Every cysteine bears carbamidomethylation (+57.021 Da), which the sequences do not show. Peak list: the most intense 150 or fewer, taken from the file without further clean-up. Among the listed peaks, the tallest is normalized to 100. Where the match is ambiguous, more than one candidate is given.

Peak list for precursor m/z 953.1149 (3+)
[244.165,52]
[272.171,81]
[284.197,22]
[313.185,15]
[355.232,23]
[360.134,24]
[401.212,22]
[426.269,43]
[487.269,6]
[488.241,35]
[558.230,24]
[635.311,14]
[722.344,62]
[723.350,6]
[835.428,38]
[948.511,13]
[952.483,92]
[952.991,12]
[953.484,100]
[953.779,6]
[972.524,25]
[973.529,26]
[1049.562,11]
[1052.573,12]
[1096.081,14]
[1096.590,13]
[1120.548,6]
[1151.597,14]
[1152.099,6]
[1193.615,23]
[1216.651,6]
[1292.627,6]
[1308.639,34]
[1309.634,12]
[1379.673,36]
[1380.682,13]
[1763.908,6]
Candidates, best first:
  QACPTPFSGYQQLADGSTLLSFSPER - probable
Share of listed intensity explained: 40%
Cleavages seen: 12 of 25
Protein: aminodeoxychorismate synthase (pabB, Q88KG1)
Organism: Pseudomonas putida
Observed mass: 2856.323 Da
Fragment assignments:
| m/z | ion |
|---|---|
| 313.185 | int QLA |
| 360.134 | b3 |
| 401.212 | y3 |
| 488.241 | y4 |
| 558.230 | b5 |
| 635.311 | y5 |
| 722.344 | y6 |
| 723.350 | y6 isotope |
| 835.428 | y7 |
| 948.511 | y8 |
| 1049.562 | y9 |
| 1193.615 | y11 |
| 1308.639 | y12 |
| 1309.634 | y12 isotope |
| 1379.673 | y13 |
| 1380.682 | y13 isotope |

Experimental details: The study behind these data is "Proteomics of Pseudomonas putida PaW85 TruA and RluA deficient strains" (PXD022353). Sample: Pseudomonas putida KT2440. Sample conditions: strain: PaW85 (KT2440 isogenic); material: whole cells; genotype: wild type; medium: M9 glucose + casamino acids; time: mid-log phase. Digestion protease: trypsin. Tandem mass spectra were obtained on LTQ Orbitrap XL.